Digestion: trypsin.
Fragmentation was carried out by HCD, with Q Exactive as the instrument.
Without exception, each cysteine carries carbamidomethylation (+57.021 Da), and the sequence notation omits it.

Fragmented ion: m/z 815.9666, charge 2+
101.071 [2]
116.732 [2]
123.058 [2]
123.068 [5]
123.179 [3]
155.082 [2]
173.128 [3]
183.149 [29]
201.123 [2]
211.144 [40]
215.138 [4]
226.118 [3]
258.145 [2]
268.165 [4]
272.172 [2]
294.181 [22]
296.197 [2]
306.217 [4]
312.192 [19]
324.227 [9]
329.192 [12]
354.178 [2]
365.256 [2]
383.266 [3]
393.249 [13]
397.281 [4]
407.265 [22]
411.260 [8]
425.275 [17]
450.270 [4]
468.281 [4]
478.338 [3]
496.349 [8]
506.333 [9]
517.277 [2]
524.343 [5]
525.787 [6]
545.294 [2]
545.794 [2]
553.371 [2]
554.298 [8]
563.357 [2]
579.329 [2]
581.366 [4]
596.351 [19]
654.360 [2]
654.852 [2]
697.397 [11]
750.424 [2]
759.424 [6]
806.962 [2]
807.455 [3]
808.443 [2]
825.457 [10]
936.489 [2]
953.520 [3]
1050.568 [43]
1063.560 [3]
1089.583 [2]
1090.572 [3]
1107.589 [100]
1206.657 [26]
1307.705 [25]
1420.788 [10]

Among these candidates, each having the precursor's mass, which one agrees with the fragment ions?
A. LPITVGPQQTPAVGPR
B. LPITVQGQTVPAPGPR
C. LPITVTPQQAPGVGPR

Candidate A.

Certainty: confident, 99%
Fragment annotation: 101.071 (Imm-Q) | 155.082 (int GP) | 173.128 (int TV-CO) | 183.149 (a2) | 201.123 (int TV) | 211.144 (b2) | 215.138 (int IT) | 226.118 (int PQ) | 258.145 (int TVG) | 268.165 (int PAV) | 272.172 (y2) | 294.181 (int PIT-H2O) | 306.217 (b3-H2O) | 312.192 (int PIT) | 324.227 (b3) | 329.192 (y3) | 354.178 (int PQQ) | 397.281 (a4) | 407.265 (b4-H2O) | 411.260 (int PITV) | 425.275 (b4) | 468.281 (int PITVG) | 496.349 (a5) | 506.333 (b5-H2O) | 517.277 (y10-NH3++) | 524.343 (b5) | 525.787 (y10++) | 545.294 (y11-H2O++) | 545.794 (y11-H2O++ isotope) | 553.371 (a6) | 554.298 (y11++) | 563.357 (b6-H2O) | 579.329 (y6-NH3) | 581.366 (b6) | 596.351 (y6) | 654.360 (y13++) | 697.397 (y7) | 750.424 (y15-H2O++) | 759.424 (y15++) | 806.962 (prec-H2O++) | 807.455 (prec-NH3++) | 825.457 (y8) | 936.489 (y9-NH3) | 953.520 (y9) | 1050.568 (y10) | 1089.583 (y11-H2O) | 1090.572 (y11-NH3) | 1107.589 (y11) | 1206.657 (y12) | 1307.705 (y13) | 1420.788 (y14)